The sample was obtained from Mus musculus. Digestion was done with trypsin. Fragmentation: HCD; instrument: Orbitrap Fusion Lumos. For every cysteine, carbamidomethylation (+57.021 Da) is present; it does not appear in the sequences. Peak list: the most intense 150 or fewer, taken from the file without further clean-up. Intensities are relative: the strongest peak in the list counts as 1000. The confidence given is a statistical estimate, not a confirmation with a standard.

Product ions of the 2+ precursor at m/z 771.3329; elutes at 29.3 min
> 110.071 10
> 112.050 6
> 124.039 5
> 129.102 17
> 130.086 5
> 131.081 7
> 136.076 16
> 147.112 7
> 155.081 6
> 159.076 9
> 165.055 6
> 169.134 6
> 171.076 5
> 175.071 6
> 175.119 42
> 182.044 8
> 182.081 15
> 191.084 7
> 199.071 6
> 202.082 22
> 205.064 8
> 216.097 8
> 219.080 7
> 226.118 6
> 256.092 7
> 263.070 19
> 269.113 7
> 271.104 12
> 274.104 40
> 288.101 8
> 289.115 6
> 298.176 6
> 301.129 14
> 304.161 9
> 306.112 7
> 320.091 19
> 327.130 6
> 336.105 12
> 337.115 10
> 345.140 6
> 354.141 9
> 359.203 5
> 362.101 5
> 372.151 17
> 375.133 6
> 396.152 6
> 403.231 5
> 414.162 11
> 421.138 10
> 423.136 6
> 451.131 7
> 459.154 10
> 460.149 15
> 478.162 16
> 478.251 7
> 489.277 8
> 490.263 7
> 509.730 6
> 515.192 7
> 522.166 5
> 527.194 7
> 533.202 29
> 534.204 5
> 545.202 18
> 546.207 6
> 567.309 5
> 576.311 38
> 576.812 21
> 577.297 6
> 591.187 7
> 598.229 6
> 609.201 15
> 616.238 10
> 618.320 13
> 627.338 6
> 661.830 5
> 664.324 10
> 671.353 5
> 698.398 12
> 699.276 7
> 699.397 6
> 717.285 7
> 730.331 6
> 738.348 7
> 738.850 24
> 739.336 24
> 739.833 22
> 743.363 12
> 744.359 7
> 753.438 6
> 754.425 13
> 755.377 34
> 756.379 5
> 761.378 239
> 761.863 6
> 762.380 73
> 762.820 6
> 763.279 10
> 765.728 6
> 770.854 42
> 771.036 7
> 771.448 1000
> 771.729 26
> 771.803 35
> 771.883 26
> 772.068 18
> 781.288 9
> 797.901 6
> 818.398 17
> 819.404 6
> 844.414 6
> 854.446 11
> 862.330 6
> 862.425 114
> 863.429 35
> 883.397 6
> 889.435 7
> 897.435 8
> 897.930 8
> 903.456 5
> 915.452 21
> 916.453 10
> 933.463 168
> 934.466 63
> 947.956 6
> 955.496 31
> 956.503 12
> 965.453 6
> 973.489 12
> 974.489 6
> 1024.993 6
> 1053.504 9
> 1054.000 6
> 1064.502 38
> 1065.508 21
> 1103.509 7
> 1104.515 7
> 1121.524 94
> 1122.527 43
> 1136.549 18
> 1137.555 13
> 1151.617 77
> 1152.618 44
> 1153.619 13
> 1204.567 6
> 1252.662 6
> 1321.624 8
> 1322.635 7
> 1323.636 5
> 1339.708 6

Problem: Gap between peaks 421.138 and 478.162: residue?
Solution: Difference 57.024, in line with glycine (G) (residue mass 57.021).

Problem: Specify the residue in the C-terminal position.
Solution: R, that is, arginine.

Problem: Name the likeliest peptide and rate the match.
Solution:
  SADM(+15.99)GMATPSSSVER (prob. 99%)

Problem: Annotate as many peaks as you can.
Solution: 175.119 -> y1, 304.161 -> y2, 403.231 -> y3, 490.263 -> y4, 577.297 -> y5, 664.324 -> y6, 761.378 -> y7, 862.425 -> y8, 933.463 -> y9, 1064.502 -> y10, 1121.524 -> y11, 159.076 -> b2, 274.104 -> b3, 421.138 -> b4, 478.162 -> b5, 609.201 -> b6, 781.288 -> b8, 743.363 -> y7-18, 844.414 -> y8-18, 915.452 -> y9-18, 1103.509 -> y11-18, 1204.567 -> y12-64, 256.092 -> b3-18, 414.162 -> b5-64, 460.149 -> b5-18, 545.202 -> b6-64, 591.187 -> b6-18, 616.238 -> b7-64, 717.285 -> b8-64, 763.279 -> b8-18, 131.081 -> a2, 739.336 -> p-64^2, 762.820 -> p-17^2, 175.071 -> SS internal, 205.064 -> M(+15.99)G internal, 263.070 -> DM(+15.99) internal, 320.091 -> DM(+15.99)G internal, 336.105 -> M(+15.99)GM internal, 451.131 -> DM(+15.99)GM internal, 546.207 -> b6-64 M+1, 739.833 -> p-64^2 M+1, 744.359 -> y7-18 M+1, 762.380 -> y7 M+1, 863.429 -> y8 M+1, 916.453 -> y9-18 M+1, 934.466 -> y9 M+1, 1065.508 -> y10 M+1, 1104.515 -> y11-18 M+1, 1122.527 -> y11 M+1

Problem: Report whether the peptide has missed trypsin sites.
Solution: None present.